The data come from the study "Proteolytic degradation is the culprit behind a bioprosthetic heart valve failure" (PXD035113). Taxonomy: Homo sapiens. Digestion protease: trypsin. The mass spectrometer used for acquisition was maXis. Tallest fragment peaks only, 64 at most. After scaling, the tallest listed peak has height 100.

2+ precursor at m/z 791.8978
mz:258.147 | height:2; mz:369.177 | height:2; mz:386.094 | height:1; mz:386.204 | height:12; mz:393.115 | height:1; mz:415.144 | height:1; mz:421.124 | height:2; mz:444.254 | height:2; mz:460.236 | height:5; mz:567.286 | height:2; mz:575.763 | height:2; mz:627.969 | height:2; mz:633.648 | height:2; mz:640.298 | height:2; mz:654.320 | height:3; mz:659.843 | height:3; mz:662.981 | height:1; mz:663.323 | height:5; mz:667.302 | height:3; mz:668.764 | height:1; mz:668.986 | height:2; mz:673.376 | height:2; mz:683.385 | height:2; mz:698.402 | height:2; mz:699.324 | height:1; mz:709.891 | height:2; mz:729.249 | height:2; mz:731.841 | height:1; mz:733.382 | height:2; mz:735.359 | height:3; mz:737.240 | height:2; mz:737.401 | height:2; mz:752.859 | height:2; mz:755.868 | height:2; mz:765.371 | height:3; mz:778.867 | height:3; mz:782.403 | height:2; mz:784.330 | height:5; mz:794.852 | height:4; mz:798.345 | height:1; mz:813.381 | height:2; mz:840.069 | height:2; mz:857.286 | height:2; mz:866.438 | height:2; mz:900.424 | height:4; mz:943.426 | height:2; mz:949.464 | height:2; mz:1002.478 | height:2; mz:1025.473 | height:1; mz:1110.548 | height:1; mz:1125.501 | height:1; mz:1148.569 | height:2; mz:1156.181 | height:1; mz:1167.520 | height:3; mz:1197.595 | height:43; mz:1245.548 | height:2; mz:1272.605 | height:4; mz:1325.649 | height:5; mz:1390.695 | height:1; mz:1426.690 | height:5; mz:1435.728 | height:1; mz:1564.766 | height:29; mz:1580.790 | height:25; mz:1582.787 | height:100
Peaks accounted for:
900.42  y8
1197.60  y11 +PVT
1325.65  y12 +Q
663.32  y12(2+)
258.15  b2 +EK
386.20  b3 +Q
683.39  b6 +PVT
654.32  y12-H2O(2+)
1435.73  y13-H2O
369.18  b3-NH3
1582.79  prec
Assignment: EKQPVTGTEGAFYR
Confidence in the match: 0.60
Runners-up: anything else - 0.40
Neutral mass: 1581.781 Da